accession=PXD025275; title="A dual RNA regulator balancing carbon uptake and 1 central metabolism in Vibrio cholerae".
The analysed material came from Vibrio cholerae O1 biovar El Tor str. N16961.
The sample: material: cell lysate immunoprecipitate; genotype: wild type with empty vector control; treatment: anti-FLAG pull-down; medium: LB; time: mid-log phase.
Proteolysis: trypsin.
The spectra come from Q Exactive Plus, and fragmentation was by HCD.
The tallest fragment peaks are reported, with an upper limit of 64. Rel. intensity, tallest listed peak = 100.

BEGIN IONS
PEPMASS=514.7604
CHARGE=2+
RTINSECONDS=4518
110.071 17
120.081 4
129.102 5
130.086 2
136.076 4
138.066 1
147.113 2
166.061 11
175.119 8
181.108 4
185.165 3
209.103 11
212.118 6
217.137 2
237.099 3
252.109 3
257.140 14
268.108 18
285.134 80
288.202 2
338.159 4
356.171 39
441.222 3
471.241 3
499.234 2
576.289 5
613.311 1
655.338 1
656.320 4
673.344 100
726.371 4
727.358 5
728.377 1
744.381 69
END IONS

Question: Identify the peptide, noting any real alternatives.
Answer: FHAPGGMGVR 99%

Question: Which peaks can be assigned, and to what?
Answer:
110.07 H immonium
120.08 F immonium
175.12 y1
181.11 internal HA-CO
209.10 internal HA
257.14 a2
285.13 b2
338.16 b3-H2O
356.17 b3
441.22 y9^2
499.23 internal PGGMGV
576.29 y6
656.32 y7-NH3
673.34 y7
727.36 y8-NH3
744.38 y8

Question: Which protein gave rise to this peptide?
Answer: Biotin carboxylase (VC_0295, Q9KV62), residues 357 to 366.

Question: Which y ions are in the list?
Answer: y1, y6, y7, y8 and y9.